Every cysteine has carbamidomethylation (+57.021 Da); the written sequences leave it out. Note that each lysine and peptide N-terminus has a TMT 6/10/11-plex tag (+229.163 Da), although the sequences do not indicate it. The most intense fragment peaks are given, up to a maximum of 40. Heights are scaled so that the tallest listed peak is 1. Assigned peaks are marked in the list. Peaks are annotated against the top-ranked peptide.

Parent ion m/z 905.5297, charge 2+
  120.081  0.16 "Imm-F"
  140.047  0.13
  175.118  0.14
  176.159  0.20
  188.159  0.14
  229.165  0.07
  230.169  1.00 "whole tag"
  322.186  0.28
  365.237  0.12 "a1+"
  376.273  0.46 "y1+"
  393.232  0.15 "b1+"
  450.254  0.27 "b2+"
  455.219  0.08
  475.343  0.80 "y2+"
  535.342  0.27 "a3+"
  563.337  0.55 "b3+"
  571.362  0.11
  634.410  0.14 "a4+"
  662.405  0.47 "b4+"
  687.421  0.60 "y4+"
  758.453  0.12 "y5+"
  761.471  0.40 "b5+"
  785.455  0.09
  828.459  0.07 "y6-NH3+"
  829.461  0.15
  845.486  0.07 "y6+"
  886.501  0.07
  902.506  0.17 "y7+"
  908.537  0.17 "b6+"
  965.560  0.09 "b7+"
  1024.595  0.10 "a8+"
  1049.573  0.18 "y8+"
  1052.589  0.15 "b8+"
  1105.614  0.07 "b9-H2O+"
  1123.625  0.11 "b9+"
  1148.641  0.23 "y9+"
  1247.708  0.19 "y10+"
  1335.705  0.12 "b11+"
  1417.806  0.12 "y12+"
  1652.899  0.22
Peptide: YGLVVFGSAPDVK (prob. 0.99)
Molecular formula: C80[13C]8H138N16[15N]2O22; Calculated mass: 1809.0442 Da; Error: +0.3 ppm; Explained intensity: 81%; Bonds covered: 11 of 12; Measured neutral mass: 1809.045 Da

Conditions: The analysed material came from Nematostella vectensis. The peptides result from digestion with trypsin. Instrument for these spectra: Q Exactive.